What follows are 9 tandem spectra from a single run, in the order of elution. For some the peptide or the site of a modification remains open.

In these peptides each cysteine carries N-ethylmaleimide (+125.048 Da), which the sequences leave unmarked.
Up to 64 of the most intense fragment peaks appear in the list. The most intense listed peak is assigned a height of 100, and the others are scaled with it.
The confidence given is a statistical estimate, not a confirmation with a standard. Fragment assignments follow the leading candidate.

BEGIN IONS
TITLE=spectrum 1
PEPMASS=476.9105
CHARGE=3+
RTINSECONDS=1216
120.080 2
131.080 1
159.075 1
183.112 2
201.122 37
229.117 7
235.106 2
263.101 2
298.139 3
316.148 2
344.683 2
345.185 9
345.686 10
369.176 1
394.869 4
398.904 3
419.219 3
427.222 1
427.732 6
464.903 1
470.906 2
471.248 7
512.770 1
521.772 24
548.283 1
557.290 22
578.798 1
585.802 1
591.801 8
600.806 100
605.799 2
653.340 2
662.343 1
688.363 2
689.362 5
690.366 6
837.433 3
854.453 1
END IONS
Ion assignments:
* 131.080 = internal SA-CO
* 159.075 = internal SA
* 201.122 = a2
* 229.117 = b2
* 298.139 = b3-H2O
* 316.148 = b3
* 369.176 = b4-H2O
* 419.219 = y8-NH3(2+)
* 427.732 = y8(2+)
* 470.906 = precursor-H2O(3+)
* 471.248 = y9(2+)
* 512.770 = y10-H2O(2+)
* 521.772 = y10(2+)
* 548.283 = y11-H2O(2+)
* 557.290 = y11(2+)
* 591.801 = y12-H2O(2+)
* 600.806 = y12(2+)
* 653.340 = y6-NH3
* 837.433 = y8-NH3
* 854.453 = y8
Candidate peptides: {"DLSATSPSGGRQPR": "90%"}
Matched intensity: 81%
Measured neutral mass: 1427.710 Da
Order not fixed by the main ion series: D1-L2, P7-R14

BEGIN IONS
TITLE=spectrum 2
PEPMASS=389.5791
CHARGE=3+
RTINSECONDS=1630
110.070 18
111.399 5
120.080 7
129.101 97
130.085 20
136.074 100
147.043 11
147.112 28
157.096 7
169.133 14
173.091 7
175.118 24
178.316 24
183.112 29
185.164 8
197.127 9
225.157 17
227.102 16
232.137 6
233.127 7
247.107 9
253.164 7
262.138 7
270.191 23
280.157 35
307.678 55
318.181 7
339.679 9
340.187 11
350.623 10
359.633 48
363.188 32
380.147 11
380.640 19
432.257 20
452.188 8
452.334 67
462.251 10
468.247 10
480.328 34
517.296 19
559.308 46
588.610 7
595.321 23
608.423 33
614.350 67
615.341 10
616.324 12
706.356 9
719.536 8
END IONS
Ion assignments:
* 129.101 = y1-H2O
* 130.085 = y1-NH3
* 147.112 = y1
* 173.091 = y3-H2O(2+)
* 175.118 = b3-H2O(2+)
* 253.164 = b2-NH3
* 262.138 = y2
* 270.191 = b2
* 280.157 = y5(2+)
* 363.188 = y3
* 452.334 = a4
* 462.251 = y4
* 480.328 = b4
* 559.308 = y5
* 608.423 = b5
Candidate peptides: {"RLPIKPVTDK": "99%"}
Matched intensity: 42%
Measured neutral mass: 1165.715 Da
Order not fixed by the main ion series: R1-L2, P3-I4

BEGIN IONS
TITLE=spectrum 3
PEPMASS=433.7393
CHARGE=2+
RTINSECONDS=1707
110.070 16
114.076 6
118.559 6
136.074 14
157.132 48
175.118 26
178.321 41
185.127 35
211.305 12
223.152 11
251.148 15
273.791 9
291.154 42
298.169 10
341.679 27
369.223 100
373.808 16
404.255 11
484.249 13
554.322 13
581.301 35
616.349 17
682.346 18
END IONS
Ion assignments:
* 157.132 = a2
* 175.118 = y1
* 185.127 = b2
* 291.154 = y5(2+)
* 341.679 = y6(2+)
* 369.223 = y3
* 484.249 = y4
* 581.301 = y5
* 682.346 = y6
Candidate peptides: {"AITPDPPR": "90%"}
Matched intensity: 63%
Measured neutral mass: 865.464 Da
Order not fixed by the main ion series: A1-I2

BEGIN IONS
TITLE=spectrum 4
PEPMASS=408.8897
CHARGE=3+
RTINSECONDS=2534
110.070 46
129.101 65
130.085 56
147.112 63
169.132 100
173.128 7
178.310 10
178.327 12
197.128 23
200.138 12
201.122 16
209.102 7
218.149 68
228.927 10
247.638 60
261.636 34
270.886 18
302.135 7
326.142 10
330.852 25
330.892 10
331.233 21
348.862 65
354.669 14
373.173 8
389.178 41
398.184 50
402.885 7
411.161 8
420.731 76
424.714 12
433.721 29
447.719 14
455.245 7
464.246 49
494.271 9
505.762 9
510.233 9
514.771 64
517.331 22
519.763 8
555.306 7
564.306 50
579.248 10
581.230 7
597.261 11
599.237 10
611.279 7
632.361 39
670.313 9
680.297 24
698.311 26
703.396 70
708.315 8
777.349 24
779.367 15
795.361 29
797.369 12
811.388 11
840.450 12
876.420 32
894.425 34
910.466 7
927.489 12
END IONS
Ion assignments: none
Candidate peptides: none found
Measured neutral mass: 1223.647 Da

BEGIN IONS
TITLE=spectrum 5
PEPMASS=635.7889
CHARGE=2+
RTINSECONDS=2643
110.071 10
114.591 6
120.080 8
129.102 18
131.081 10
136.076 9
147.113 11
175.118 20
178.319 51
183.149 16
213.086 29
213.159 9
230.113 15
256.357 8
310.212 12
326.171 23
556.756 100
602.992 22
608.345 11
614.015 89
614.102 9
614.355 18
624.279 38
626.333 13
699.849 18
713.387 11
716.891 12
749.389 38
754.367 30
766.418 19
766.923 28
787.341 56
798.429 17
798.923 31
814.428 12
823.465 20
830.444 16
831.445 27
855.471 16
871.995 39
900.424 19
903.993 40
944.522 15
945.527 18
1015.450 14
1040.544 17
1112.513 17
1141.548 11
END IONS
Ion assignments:
* 131.081 = a2
* 136.076 = immonium Y
* 175.118 = y1
* 326.171 = internal PDL
* 556.756 = y10(2+)
* 624.279 = y6
* 787.341 = y7
* 900.424 = y8
* 1015.450 = y9
* 1112.513 = y10
Candidate peptides: {"SAPDLYSSMSGR": "95%"}
Matched intensity: 28%
Measured neutral mass: 1269.563 Da
Order not fixed by the main ion series: S1-A2, S7-G11

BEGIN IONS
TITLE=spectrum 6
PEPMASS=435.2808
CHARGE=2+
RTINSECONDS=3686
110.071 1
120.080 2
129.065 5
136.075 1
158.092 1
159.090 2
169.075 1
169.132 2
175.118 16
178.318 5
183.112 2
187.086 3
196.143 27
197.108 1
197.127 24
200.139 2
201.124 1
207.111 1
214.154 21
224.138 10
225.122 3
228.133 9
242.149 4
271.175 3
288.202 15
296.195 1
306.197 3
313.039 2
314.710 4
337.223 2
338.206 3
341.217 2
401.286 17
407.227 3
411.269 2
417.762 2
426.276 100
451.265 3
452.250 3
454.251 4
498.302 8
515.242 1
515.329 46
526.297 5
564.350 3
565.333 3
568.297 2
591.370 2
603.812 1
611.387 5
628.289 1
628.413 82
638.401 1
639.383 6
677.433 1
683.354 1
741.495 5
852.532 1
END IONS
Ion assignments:
* 158.092 = y1-NH3
* 175.118 = y1
* 200.139 = internal LN-CO
* 214.154 = a2
* 224.138 = b2-H2O
* 225.122 = b2-NH3
* 228.133 = internal LN
* 242.149 = b2
* 271.175 = y2-NH3
* 288.202 = y2
* 306.197 = y5-NH3(2+)
* 314.710 = y5(2+)
* 337.223 = b3-H2O
* 338.206 = b3-NH3
* 341.217 = internal ILN
* 401.286 = y3
* 426.276 = precursor-H2O(2+)
* 451.265 = b4-H2O
* 452.250 = b4-NH3
* 498.302 = y4-NH3
* 515.329 = y4
* 564.350 = b5-H2O
* 565.333 = b5-NH3
* 611.387 = y5-NH3
* 628.413 = y5
* 677.433 = b6-H2O
* 741.495 = y6
Candidate peptides: {"QILNILR": "99%"}
Matched intensity: 77%
Measured neutral mass: 868.547 Da
Order not fixed by the main ion series: none

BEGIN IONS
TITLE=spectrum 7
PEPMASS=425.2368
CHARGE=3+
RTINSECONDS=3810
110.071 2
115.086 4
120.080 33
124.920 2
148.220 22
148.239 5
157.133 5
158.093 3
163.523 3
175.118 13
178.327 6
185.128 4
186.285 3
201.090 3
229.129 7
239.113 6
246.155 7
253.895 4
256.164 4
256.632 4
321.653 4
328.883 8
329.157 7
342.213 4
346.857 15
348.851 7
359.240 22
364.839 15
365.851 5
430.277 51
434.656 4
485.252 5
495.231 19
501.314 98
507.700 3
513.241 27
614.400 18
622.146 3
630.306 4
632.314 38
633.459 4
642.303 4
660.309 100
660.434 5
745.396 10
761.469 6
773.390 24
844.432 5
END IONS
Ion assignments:
* 120.080 = immonium F
* 157.133 = internal LA-CO
* 158.093 = y1-NH3
* 175.118 = y1
* 185.128 = internal LA
* 229.129 = y2-NH3
* 246.155 = y2
* 256.164 = internal LAA
* 321.653 = b6-H2O(2+)
* 329.157 = b3
* 342.213 = y3-NH3
* 359.240 = y3
* 430.277 = y4
* 495.231 = b5-H2O
* 501.314 = y5
* 513.241 = b5
* 614.400 = y6
* 632.314 = a6
* 642.303 = b6-H2O
* 660.309 = b6
* 745.396 = a7
* 761.469 = y7
* 773.390 = b7
* 844.432 = b8
Candidate peptides: {"RDGPSFLAALAR": "99%"}
Matched intensity: 78%
Measured neutral mass: 1272.689 Da
Order not fixed by the main ion series: R1-G3, P4-S5

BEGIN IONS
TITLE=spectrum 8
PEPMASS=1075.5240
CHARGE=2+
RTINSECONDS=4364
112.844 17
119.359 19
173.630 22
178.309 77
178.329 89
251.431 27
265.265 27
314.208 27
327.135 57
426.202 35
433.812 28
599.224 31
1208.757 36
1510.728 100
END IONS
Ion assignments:
* 314.208 = internal VLT
* 327.135 = b2
* 426.202 = b3
* 1510.728 = y15
Candidate peptides: {"YYVLTPGSALTYYDAPGGNK": "60%", "another sequence or form": "40%"}
Measured neutral mass: 2149.033 Da

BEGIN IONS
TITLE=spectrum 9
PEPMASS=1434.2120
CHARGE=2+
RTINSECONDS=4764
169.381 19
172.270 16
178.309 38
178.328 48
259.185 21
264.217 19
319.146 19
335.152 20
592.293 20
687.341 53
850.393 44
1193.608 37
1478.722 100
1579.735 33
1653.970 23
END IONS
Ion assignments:
* 687.341 = y6
* 850.393 = y7
* 1193.608 = y10
* 1478.722 = y13
Candidate peptides: {"SGSVFSPAVQGSLATPSTPFVYPSQAER": "60%", "another sequence or form": "40%"}
Measured neutral mass: 2866.409 Da

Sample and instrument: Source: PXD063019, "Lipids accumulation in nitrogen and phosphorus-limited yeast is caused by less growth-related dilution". The study's record names Yarrowia lipolytica and Rhodotorula toruloides. Recorded for this sample: strain: IFO0880; material: cells; method: label-free data-dependent acquisition, Orbitrap Fusion Lumos. Protein digestion was performed with trypsin. Fragmentation = HCD.